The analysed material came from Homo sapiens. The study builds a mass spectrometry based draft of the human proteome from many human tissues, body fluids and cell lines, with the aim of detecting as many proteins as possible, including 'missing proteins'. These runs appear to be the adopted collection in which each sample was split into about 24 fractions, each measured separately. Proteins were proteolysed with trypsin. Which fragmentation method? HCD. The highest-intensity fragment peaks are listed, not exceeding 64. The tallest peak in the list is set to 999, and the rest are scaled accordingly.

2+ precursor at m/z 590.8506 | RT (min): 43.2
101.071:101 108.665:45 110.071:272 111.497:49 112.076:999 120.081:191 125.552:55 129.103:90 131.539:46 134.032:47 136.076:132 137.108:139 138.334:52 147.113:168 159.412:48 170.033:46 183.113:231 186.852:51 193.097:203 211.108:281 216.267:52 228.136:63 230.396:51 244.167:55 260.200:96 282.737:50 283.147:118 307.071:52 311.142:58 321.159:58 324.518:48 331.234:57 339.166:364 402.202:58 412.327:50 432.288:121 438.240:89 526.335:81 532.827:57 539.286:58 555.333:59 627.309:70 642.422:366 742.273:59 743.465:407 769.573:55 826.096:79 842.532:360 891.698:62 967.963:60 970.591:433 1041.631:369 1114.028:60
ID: (ac)-PAQVTPLTALK (99%)
PTMs: acetylation on the N-terminus; Formula: C54H93N13O16; Monoisotopic mass: 1179.6863 Da; Precursor error: +0.3 ppm; Share of listed intensity explained: 67%; Precursor neutral mass: 1179.687 Da
Peak identities: imm. Q (101.071), a(1) (112.076), y(1)-18 (129.103), y(1) (147.113), a(2) (183.113), b(2)-18 (193.097), b(2) (211.108), QV internal (228.136), y(2) (260.200), b(3)-18 (321.159), y(3) (331.234), b(3) (339.166), y(4) (432.288), b(4) (438.240), b(5) (539.286), y(6) (642.422), y(7) (743.465), y(8) (842.532), y(9) (970.591), y(10) (1041.631)